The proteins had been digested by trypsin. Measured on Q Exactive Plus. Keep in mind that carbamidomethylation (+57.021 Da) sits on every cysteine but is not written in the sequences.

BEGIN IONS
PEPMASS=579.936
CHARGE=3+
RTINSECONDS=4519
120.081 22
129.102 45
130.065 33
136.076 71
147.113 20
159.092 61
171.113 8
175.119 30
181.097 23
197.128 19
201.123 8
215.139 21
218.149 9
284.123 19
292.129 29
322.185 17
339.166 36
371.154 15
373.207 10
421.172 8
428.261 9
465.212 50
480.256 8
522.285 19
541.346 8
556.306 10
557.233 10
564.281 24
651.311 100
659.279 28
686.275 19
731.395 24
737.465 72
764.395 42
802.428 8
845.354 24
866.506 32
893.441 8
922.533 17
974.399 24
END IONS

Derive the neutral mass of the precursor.
Mass (neutral) 1736.786 Da, computed as (m/z − 1.00728) × 3.

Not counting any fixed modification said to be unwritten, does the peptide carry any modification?
Negative.

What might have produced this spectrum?
CKPSGEWEISVSCAK - high, 99%

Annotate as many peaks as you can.
y1-H2O 129.102; y1 147.113; immonium W 159.092; y2-NH3 201.123; y2 218.149; internal PSGE 371.154; y4 465.212; internal PSGEW 557.233; y5 564.281; y6 651.311; b6 659.279; internal PSGEWE 686.275; y7 764.395; b7 845.354; y8 893.441; b8 974.399

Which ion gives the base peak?
The ion at m/z 651.311 is y6, corresponding to the last 6 residues (SVSCAK), charge 1+.

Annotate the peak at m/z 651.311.
What appears at m/z 651.311 is y6, namely the last 6 residues (SVSCAK), charge 1+.